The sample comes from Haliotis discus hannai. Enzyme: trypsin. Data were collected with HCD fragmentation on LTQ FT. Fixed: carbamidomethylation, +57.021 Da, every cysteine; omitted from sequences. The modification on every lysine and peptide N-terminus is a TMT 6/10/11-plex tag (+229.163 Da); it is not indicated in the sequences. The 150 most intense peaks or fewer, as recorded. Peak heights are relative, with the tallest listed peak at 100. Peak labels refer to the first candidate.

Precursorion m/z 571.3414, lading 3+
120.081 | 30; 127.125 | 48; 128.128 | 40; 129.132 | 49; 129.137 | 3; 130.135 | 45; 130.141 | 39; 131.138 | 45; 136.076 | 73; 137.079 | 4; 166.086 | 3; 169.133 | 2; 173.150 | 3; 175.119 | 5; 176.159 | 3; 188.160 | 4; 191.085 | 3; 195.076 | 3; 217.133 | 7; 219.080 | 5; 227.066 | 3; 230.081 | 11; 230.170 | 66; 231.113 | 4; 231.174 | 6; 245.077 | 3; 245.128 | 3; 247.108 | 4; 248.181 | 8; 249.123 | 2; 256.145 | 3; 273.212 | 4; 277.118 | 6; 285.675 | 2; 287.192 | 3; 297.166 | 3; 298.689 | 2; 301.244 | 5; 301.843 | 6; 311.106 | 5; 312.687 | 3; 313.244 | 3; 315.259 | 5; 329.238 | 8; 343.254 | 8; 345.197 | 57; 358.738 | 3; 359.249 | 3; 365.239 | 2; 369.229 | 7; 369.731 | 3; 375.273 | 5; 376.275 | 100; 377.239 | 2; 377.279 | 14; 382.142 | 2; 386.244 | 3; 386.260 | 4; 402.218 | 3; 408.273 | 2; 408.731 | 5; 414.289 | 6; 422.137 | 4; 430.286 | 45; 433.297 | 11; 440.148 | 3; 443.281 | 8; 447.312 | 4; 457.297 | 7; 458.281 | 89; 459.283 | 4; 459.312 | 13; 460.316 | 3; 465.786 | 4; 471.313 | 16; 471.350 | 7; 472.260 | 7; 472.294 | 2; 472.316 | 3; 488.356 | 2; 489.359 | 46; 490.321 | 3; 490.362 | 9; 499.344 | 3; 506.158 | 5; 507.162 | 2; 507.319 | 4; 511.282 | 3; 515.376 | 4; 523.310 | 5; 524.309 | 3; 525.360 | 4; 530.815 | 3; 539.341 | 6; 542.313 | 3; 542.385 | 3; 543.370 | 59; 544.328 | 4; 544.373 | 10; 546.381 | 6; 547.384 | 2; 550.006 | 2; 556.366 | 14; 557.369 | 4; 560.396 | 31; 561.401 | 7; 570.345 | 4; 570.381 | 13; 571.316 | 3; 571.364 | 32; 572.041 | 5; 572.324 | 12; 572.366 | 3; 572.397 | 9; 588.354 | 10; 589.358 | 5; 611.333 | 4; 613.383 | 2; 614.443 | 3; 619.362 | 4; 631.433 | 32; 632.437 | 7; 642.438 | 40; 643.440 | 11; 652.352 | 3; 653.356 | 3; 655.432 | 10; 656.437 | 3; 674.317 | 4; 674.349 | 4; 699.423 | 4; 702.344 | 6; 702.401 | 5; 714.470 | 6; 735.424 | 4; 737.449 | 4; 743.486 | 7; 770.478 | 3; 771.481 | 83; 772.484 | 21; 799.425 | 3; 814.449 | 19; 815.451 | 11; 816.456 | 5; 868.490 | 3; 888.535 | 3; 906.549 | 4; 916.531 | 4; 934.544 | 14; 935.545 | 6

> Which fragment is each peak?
{"127.125": "reporter", "128.128": "reporter", "129.132": "reporter", "129.137": "reporter", "130.135": "reporter", "130.141": "reporter", "131.138": "reporter", "136.076": "Y immonium", "137.079": "Y immonium 13C", "191.085": "int. M(+15.99)A-CO", "219.080": "int. M(+15.99)A", "230.170": "cleaved tag", "231.174": "cleaved tag 13C", "301.244": "a1", "311.106": "int. YM(+15.99)", "329.238": "b1", "359.249": "y1-NH3", "376.275": "y1", "377.279": "y1 13C", "382.142": "int. YM(+15.99)A", "422.137": "int. EYM(+15.99)-H2O", "430.286": "b2", "440.148": "int. EYM(+15.99)", "471.350": "y2-H2O", "489.359": "y2", "490.362": "y2 13C", "515.376": "a3", "525.360": "b3-H2O", "542.385": "y3-H2O", "543.370": "b3", "544.373": "b3 13C", "550.006": "precursor-CH4SO(3+)", "560.396": "y3", "561.401": "y3 13C", "614.443": "a4", "631.433": "y4", "632.437": "y4 13C", "642.438": "b4", "643.440": "b4 13C", "714.470": "y5-CH4SO", "743.486": "a5", "771.481": "b5", "772.484": "b5 13C", "906.549": "a6", "916.531": "b6-H2O", "934.544": "b6", "935.545": "b6 13C"}

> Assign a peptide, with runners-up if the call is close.
VTLVEYM(+15.99)AAIK
Match confidence: secure

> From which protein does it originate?
Calmodulin-like protein 3 (A0A565DC68), residues 134 to 144.